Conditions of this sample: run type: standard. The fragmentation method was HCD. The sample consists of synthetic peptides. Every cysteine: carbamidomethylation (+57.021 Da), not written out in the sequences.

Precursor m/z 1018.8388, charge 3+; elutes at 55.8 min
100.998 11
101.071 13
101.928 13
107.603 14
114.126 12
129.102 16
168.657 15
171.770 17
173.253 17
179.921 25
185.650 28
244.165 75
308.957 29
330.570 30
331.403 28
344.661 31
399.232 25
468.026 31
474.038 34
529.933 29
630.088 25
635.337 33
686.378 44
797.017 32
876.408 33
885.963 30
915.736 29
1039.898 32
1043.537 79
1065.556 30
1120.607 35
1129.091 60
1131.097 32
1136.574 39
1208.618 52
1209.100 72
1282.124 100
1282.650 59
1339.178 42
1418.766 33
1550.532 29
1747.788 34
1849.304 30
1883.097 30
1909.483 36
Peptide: YSQLFCGLPSLHSESLVATFMGSQGLPK
Est. probability: 90%
Mods: only the fixed ones
Elemental formula: C137H212N34O41S2
Monoisotopic mass: 3053.4991 Da
Intensity explained: 31%
Neutral mass: 3053.495 Da
Fragment assignments:
m/z 101.071: imm(Q)
m/z 129.102: y1-H2O
m/z 244.165: y2
m/z 686.378: y7
m/z 885.963: y17-H2O++
m/z 1043.537: y20++
m/z 1065.556: y10
m/z 1136.574: y11
m/z 1208.618: y23++
m/z 1282.124: y24++